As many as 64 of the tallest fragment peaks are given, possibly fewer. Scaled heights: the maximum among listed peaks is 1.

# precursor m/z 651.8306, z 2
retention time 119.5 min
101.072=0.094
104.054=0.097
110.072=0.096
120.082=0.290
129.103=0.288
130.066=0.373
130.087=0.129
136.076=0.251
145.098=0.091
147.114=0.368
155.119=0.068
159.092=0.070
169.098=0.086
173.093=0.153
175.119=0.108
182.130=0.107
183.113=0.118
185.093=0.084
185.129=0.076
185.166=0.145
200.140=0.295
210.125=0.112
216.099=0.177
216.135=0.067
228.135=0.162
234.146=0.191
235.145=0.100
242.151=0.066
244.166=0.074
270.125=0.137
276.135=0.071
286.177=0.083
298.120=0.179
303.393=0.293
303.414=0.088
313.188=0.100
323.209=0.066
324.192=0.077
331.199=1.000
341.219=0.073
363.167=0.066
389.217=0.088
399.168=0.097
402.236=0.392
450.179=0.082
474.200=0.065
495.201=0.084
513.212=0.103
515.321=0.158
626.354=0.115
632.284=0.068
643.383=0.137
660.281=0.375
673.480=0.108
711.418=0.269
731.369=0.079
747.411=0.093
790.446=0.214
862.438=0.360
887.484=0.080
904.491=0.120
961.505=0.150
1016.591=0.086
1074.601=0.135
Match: [-17.0265]-QWTNFQLAPSK - high
Modified residues: cyclisation to pyroglutamate on the N-terminus | Molecular formula: C61H87N15O17 | Calculated monoisotopic mass: 1301.6404 Da | Mass error: +4.8 ppm | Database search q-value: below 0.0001 | Taxon: Drosophila melanogaster | Neutral mass: 1301.647 Da | Residues the ladder does not order: Q1-W2
Fragment matches:
147.114	y1+
234.146	y2+
331.199	y3+
402.236	y4+
515.321	y5+
643.383	y6+
790.446	y7+
904.491	y8+
298.120	b2+
399.168	b3+
513.212	b4+
660.281	b5+
129.103	y1-H2O+
130.087	y1-NH3+
216.135	y2-H2O+
313.188	y3-H2O+
626.354	y6-NH3+
495.201	b4-H2O+
270.125	a2+
632.284	a5+
169.098	int(AP)
185.093	int(PS)
185.129	int(LA)
216.099	int(TN)
242.151	int(QL)
276.135	int(FQ)
363.167	int(TNF)
389.217	int(FQL)
101.072	imm Q
120.082	imm F
159.092	imm W

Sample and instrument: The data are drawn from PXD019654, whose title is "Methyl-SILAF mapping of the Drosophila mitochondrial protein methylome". Organism: Drosophila melanogaster. Protein cleavage by trypsin. Frag. method: HCD.